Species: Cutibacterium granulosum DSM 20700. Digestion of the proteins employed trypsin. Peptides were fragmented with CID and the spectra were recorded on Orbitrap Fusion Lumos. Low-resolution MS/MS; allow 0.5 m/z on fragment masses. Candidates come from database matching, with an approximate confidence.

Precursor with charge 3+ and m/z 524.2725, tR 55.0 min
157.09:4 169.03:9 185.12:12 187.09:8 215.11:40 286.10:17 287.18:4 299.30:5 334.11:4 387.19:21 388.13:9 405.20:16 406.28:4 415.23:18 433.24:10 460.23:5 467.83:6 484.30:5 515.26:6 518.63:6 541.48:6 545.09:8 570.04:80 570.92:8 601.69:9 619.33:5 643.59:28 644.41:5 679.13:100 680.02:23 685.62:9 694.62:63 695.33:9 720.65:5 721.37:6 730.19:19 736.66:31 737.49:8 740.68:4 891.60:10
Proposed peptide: VN[+0.9840]AFGFIETPYRR (prob. 98%)
Mods: deamidation on N2
Theoretical neutral mass: 1569.7940 Da
Precursor error: +1.1 ppm
Cleavages seen: 6 of 12
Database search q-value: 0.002
Protein's organism: Cutibacterium granulosum
Neutral mass: 1569.796 Da
Order not fixed by the main ion series: I7-R13
Annotation:
157.09 4 y1-H2O
169.03 9 none
185.12 12 none
187.09 8 a2
215.11 40 b2
286.10 17 b3
287.18 4 none
299.30 5 none
334.11 4 none
387.19 21 none
388.13 9 none
405.20 16 a4
406.28 4 none
415.23 18 b4-H2O
433.24 10 b4
460.23 5 none
467.83 6 y7^2
484.30 5 none
515.26 6 none
518.63 6 none
541.48 6 y8^2
545.09 8 none
570.04 80 y9^2
570.92 8 none
601.69 9 none
619.33 5 b6-H2O
643.59 28 y10^2
644.41 5 none
679.13 100 y11^2
680.02 23 none
685.62 9 none
694.62 63 none
695.33 9 none
720.65 5 none
721.37 6 none
730.19 19 none
736.66 31 y12^2
737.49 8 none
740.68 4 none
891.60 10 none